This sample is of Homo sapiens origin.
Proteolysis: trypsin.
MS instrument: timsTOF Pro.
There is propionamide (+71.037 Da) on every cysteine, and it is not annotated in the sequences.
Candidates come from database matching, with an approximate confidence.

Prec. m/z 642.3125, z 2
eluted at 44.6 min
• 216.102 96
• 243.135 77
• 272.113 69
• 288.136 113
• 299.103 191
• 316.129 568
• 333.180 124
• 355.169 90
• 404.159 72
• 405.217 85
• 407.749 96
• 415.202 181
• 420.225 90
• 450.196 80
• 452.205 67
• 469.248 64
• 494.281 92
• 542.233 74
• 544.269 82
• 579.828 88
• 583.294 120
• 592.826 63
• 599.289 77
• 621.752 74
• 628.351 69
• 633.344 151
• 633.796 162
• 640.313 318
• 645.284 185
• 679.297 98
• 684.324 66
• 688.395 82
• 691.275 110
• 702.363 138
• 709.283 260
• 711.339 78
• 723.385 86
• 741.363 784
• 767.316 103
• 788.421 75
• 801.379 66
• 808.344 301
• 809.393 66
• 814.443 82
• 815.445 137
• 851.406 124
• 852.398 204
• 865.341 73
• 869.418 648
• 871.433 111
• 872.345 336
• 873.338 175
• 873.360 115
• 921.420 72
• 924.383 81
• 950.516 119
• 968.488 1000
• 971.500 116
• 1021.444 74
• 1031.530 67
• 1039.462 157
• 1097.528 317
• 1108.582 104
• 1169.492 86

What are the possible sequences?
WEVQTGYCVK
How sure: 0.99
Other candidates: -

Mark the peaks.
a2 at 288.136 | b2 at 316.129 | b3 at 415.202 | y3 at 420.225 | int(QTGY) at 450.196 | y4 at 583.294 | prec-17(2+) at 633.796 | y5 at 640.313 | y6 at 741.363 | y7-18 at 851.406 | y7-17 at 852.398 | y7 at 869.418 | y8 at 968.488 | y9 at 1097.528

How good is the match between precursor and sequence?
theoretical_mz=642.3081; error=+6.9 ppm.

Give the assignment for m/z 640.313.
The peak at m/z 640.313 is the ion y5, which here means the last 5 residues (GYCVK), charge 1+.

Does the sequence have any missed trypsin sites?
No missed cleavages.